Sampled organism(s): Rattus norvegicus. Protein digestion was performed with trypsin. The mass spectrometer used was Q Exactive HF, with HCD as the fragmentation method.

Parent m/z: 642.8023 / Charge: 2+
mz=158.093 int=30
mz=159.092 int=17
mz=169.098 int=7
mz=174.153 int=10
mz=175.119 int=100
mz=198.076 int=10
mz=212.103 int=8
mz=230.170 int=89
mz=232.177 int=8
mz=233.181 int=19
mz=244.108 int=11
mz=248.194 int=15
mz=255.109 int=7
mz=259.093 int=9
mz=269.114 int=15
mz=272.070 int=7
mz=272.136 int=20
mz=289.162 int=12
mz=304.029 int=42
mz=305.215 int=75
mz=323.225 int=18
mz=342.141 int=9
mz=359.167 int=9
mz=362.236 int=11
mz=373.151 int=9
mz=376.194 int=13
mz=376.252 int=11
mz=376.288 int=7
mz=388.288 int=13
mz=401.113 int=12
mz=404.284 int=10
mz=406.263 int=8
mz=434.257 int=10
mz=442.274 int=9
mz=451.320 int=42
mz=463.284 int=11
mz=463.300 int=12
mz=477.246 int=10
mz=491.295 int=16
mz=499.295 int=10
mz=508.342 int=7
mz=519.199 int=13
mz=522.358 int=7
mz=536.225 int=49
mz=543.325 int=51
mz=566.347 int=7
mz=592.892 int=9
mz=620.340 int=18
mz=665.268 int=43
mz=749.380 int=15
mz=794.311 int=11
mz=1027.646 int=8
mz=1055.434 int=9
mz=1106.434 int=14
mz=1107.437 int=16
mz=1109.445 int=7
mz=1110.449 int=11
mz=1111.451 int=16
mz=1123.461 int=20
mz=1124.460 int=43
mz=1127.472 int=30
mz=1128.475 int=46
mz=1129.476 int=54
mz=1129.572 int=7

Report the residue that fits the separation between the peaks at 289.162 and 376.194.
Delta = 87.032; match: serine (S) (residue mass 87.032).

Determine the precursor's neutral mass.
Neutral mass: 1283.590 Da; formula: (m/z − 1.00728) × 2.

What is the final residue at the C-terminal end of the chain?
R, that is, arginine.

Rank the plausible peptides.
[+304.2071]-WEEC[+57.0215]SNR (prob. 0.99)

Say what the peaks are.
158.093 y1-NH3 | 159.092 imm W | 175.119 y1 | 272.136 y2-NH3 | 289.162 y2 | 305.215 whole tag | 359.167 y3-NH3 | 376.194 y3 | 463.300 a1 | 491.295 b1 | 519.199 y4-NH3 | 536.225 y4 | 620.340 b2 | 665.268 y5 | 749.380 b3 | 794.311 y6

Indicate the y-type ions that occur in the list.
y1, y2, y3, y4, y5 and y6.

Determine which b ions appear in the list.
b1, b2 and b3.